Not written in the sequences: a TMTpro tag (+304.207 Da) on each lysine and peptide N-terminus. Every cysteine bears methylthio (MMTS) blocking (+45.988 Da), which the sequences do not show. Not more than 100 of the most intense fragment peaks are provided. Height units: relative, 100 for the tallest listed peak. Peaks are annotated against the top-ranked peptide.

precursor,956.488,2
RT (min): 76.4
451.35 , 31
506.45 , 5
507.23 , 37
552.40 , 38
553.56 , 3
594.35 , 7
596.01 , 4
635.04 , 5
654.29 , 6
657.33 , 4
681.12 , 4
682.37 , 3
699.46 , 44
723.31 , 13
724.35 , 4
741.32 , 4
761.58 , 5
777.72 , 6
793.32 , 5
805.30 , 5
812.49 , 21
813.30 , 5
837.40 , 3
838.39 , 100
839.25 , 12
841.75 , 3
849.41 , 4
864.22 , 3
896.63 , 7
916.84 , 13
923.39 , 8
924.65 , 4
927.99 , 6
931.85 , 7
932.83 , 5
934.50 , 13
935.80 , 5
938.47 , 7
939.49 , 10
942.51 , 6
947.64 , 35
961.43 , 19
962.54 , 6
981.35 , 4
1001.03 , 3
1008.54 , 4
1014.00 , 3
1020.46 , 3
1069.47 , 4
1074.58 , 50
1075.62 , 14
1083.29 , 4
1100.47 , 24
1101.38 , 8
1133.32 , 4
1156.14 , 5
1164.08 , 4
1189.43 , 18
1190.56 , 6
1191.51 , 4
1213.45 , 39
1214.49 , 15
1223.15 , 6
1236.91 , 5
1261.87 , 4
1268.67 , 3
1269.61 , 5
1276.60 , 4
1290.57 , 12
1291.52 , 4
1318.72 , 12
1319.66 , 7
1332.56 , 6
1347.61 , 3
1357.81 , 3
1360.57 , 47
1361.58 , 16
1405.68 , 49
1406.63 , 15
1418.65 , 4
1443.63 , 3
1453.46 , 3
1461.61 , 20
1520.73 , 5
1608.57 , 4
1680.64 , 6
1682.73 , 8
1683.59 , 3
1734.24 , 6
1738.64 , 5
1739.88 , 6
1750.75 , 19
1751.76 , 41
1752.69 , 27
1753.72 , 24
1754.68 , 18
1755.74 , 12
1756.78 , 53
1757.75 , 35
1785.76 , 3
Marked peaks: {"y1": 451.35, "y2": 552.40, "y3": 699.46, "y4": 812.49, "y5": 961.43, "y6": 1074.58, "y7": 1189.43, "y8": 1318.72, "y9": 1405.68, "y10": 1520.73, "b2": 507.23, "b3": 594.35, "b4": 723.31, "b5": 838.39, "b7": 1100.47, "b8": 1213.45, "b9": 1360.57, "b10": 1461.61, "b10-H2O": 1443.63, "a6": 923.39, "a9": 1332.56, "prec-H2O(2+)": 947.64, "y2 13C": 553.56, "b4 13C": 724.35, "y4 13C": 813.30, "b5 13C": 839.25, "y5 13C": 962.54, "y6 13C": 1075.62, "b7 13C": 1101.38, "y7 13C": 1190.56, "b8 13C": 1214.49, "y8 13C": 1319.66, "b9 13C": 1361.58, "y9 13C": 1406.63}
Leading candidate: SDSEDICLFTK
Confidence: very high
Not ruled out: n/a
Formula: C70[13C]14H136N14[15N]4O27S2; Share of listed intensity explained: 59%; Bond coverage: 10 of 10; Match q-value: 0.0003; Protein match: Ribosomal L1 domain-containing protein 1 (RSL1D1, O76021); Organism: Homo sapiens; Precursor neutral mass: 1910.961 Da

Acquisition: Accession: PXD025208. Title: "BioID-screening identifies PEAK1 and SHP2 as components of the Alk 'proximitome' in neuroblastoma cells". Biological source: Homo sapiens. The study used BioID proximity labelling to identify proteins near the receptor tyrosine kinase ALK in neuroblastoma cells. Cells expressing inducible ALK-BirA* fusions were stimulated with ALKAL ligands with or without the ALK inhibitor lorlatinib. Biotinylated proteins were pulled down and quantified by TMT multiplexing. Recorded for this sample: strain: neuroblastoma cell line expressing inducible ALK-BirA*; material: cells; extract: streptavidin pull-down of biotinylated proteins. The protease here was trypsin. The mass spectrometer used was Orbitrap Fusion Lumos, with CID as the fragmentation method. Fragment m/z values are accurate only to about 0.5.